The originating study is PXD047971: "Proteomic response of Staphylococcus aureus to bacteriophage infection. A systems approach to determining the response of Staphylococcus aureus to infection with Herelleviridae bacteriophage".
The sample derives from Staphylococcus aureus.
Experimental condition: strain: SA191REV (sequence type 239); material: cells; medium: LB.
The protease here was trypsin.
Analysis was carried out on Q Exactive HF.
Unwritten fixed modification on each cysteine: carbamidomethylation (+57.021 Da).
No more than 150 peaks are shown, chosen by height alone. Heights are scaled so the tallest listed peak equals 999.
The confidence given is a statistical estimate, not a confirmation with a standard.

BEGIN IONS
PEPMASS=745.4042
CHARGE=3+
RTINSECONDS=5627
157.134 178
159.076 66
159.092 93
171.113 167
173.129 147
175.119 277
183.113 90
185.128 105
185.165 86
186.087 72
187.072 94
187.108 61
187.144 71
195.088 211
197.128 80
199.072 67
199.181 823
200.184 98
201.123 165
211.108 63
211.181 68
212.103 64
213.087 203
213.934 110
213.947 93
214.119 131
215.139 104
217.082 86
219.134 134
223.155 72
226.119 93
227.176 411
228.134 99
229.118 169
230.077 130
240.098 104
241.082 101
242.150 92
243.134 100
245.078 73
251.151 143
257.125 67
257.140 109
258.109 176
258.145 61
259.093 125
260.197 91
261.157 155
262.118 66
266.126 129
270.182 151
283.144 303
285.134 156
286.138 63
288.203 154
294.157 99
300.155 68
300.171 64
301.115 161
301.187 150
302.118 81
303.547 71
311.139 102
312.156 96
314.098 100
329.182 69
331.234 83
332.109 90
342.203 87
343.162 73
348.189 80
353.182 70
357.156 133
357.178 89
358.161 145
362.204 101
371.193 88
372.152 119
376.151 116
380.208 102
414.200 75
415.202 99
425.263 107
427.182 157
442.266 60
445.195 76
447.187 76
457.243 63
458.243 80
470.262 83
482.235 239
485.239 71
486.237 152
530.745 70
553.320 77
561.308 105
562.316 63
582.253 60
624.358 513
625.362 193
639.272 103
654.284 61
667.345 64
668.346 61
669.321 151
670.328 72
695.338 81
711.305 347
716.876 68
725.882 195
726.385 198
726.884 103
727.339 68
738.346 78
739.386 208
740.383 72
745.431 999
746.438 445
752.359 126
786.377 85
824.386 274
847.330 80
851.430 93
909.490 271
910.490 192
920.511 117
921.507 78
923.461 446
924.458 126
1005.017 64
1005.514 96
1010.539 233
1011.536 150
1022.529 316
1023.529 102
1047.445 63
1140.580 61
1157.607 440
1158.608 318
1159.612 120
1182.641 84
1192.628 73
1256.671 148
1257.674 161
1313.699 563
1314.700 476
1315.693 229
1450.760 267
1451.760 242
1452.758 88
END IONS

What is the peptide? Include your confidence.
ILLDESIHGVFTGLDAQHLR (0.99)

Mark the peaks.
175.119 -> y1, 199.181 -> a2, 200.184 -> a2 iso1, 227.176 -> b2, 286.138 -> int. GLD, 288.203 -> y2, 294.157 -> int. HGV, 300.155 -> int. LDA, 314.098 -> int. DES-H2O, 332.109 -> int. DES, 342.203 -> int. LLD, 357.178 -> int. GLDA, 358.161 -> int. LDE, 425.263 -> y3, 445.195 -> int. LDES, 553.320 -> y4, 624.358 -> y5, 625.362 -> y5 iso1, 716.876 -> y13-H2O²⁺, 725.882 -> y13²⁺, 726.385 -> y13²⁺ iso1, 726.884 -> y13²⁺ iso2, 739.386 -> y6, 740.383 -> y6 iso1, 909.490 -> y8, 910.490 -> y8 iso1, 1010.539 -> y9, 1011.536 -> y9 iso1, 1140.580 -> y10-NH3, 1157.607 -> y10, 1158.608 -> y10 iso1, 1159.612 -> y10 iso2, 1256.671 -> y11, 1257.674 -> y11 iso1, 1313.699 -> y12, 1314.700 -> y12 iso1, 1315.693 -> y12 iso2, 1450.760 -> y13, 1451.760 -> y13 iso1, 1452.758 -> y13 iso2

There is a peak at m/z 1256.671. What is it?
At m/z 1256.671 the ion is y11, which denotes the last 11 residues (VFTGLDAQHLR), charge 1+.